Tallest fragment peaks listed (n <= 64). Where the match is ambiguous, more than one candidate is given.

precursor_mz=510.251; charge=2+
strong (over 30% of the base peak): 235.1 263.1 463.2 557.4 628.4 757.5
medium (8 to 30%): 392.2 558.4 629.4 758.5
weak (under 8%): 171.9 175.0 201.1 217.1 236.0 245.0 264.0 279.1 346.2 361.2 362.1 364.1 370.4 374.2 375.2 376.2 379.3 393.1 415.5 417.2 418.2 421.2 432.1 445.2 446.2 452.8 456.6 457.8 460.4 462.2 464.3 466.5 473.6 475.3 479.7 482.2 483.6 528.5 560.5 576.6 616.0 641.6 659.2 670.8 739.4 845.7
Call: DFEAPVWR, probability 0.99
Mods: none; Chemical formula: C48H66N12O13; Calculated mass: 1018.4872 Da; Cleavages seen: 5 of 7; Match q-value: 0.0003; Stretches of unproven order: D1-F2, W7-R8
What each peak is: 235.1 is a2+, 245.0 is b2-H2O+, 263.1 is b2+, 279.1 is y4++, 361.2 is y2+, 362.1 is y2+ 13C, 370.4 is y6-H2O++, 374.2 is b3-H2O+, 375.2 is b3-H2O+ 13C, 392.2 is b3+, 393.1 is b3+ 13C, 445.2 is b4-H2O+, 446.2 is b4-H2O+ 13C, 460.4 is y3+, 463.2 is b4+, 464.3 is b4+ 13C, 557.4 is y4+, 558.4 is y4+ 13C, 628.4 is y5+, 629.4 is y5+ 13C, 739.4 is y6-H2O+, 757.5 is y6+, 758.5 is y6+ 13C

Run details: Species in the dataset: Triticum aestivum and [Pennisetum] glaucum subsp. monodii. Comparative physiological and proteomic study of drought stress responses in drought-tolerant and susceptible genotypes of pearl millet (843-22B, ICTP8203) and wheat (White Fife, TRI 5630). Roots, leaves and seeds were collected from well-watered control and drought-stressed plants with four biological replicates per condition to define stay-green and senescence proteome signatures. Sample conditions: extract: total protein, SDS-PAGE pre-fractionated, in-gel tryptic digest. Cleaved with trypsin. Acquisition details: instrument LTQ Orbitrap Elite, fragmentation CID. Fragments were measured at unit resolution, so match them within 0.5 m/z.